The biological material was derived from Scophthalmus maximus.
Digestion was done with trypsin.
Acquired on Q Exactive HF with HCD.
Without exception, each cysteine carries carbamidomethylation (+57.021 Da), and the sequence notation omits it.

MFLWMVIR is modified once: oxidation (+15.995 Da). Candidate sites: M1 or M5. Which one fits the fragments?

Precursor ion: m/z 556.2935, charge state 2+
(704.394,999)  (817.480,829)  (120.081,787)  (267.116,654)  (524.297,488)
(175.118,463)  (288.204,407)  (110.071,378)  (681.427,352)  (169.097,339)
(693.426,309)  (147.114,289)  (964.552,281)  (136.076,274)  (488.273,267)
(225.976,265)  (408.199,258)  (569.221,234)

Answer: M1 (M(ox)FLWMVIR). A modification at M1 accounts for y5 at 704.394, y6 at 817.480 and y7 at 964.552, whereas one at M5 does not.

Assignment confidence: 99%
Interpreted peaks:
704.394: y5
817.480: y6
120.081: immonium F
267.116: a2
524.297: prec-CH4SO++
175.118: y1
288.204: y2
964.552: y7
408.199: b3